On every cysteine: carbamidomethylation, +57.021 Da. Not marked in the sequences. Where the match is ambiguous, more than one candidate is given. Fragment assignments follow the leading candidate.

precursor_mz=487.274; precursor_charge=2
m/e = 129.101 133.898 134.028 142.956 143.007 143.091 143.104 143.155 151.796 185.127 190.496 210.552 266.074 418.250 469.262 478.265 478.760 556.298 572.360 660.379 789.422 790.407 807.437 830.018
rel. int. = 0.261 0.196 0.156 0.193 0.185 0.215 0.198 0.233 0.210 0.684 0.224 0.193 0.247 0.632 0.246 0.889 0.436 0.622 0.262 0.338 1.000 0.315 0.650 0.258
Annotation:
mz,ion
185.127,y(1)
418.250,b(3)
478.265,parent-H2O(2+)
478.760,parent-NH3(2+)
556.298,y(4)
660.379,b(5)
789.422,b(6)
790.407,y(6)-NH3
807.437,y(6)
Proposed peptide: R[Label:13C(6)15N(4)]K[Label:13C(6)15N(2)]DEIER[Label:13C(6)15N(4)]
Confidence: highly likely, 95%
PTMs: a heavy SILAC label on R1, a heavy SILAC label on K2 and a heavy SILAC label on R7
Calculated mass: 972.5347 Da
Protein match: Arginine and glutamate-rich protein 1 (ARGLU1, Q9NWB6)
Location: 149-155
Organism: Homo sapiens
Residues the ladder does not order: K2-D3, E4-I5

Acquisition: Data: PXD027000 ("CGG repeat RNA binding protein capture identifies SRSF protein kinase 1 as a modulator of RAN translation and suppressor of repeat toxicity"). In terms of species, the sample is from Homo sapiens. Sample details: strain: HEK293T; material: cells; extract: FLAG pull-down of PP7-tagged RNA. Peptides were generated by digestion with trypsin. Fragment spectra were generated by HCD and measured on Orbitrap Fusion.